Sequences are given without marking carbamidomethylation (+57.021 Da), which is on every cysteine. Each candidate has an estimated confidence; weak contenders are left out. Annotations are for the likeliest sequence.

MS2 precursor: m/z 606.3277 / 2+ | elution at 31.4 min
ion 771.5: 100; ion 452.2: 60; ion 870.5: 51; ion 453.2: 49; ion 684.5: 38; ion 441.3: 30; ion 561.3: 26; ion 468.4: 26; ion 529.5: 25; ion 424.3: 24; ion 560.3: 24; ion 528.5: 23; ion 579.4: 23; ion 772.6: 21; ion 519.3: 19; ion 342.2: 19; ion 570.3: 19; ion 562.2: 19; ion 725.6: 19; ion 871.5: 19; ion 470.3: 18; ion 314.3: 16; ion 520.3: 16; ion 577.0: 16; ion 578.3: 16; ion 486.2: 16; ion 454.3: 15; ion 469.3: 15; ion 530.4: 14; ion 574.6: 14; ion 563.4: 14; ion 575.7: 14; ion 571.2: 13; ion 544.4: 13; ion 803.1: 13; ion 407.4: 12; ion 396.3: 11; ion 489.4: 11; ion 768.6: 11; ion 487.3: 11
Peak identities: 314.3 a4, 342.2 b4, 424.3 b5-NH3, 441.3 b5, 528.5 b6, 684.5 y6, 771.5 y7, 772.6 y7 M+1, 870.5 y8, 871.5 y8 M+1
Leading candidate: GANVVSPNIGQR
P(correct): 0.90
Close rivals: n/a
Modifications: none
Elemental formula: C50H86N18O17
Mass error: -0.8 ppm
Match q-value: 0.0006
Protein: Quinone oxidoreductase (TCDM_00376, V5BXF0)
Position in protein: 76-87
Organism: Trypanosoma cruzi
Measured neutral mass: 1210.641 Da
Order not shown by the fragments: G1-V4, P7-R12

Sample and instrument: Origin (species): Trypanosoma cruzi Dm28c. The sample: strain: Dm28c; genotype: wild type. Proteolysis was carried out with trypsin. The data come from LTQ Orbitrap XL ETD. Fragment m/z values are accurate only to about 0.5.